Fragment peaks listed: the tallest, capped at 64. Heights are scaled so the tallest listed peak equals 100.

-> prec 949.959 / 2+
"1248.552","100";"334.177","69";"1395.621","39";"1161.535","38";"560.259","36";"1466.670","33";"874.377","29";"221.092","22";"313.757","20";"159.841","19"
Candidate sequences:
1. YGLVAFSSSLDQAGPC[Carbamidomethyl]AR	0.90
Mods: carbamidomethylation on C16
Calculated monoisotopic mass: 1897.8992 Da
Bond coverage: 8 of 17
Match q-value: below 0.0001
Protein's organism: Amycolatopsis mediterranei
Order not fixed by the main ion series: Y1-G2, S8-L10, D11-A13, G14-R18
Assigned peaks:
"1248.552","100" "y12";"334.177","69" "b3";"1395.621","39" "y13";"1161.535","38" "y11";"560.259","36" "y5";"1466.670","33" "y14";"874.377","29" "y8";"221.092","22" "b2";"313.757","20" "none";"159.841","19" "none"

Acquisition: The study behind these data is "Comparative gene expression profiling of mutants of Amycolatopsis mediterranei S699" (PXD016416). The biological material was derived from Amycolatopsis mediterranei S699. Recorded for this sample: material: cells. Digested with trypsin. The spectra were recorded on Q Exactive.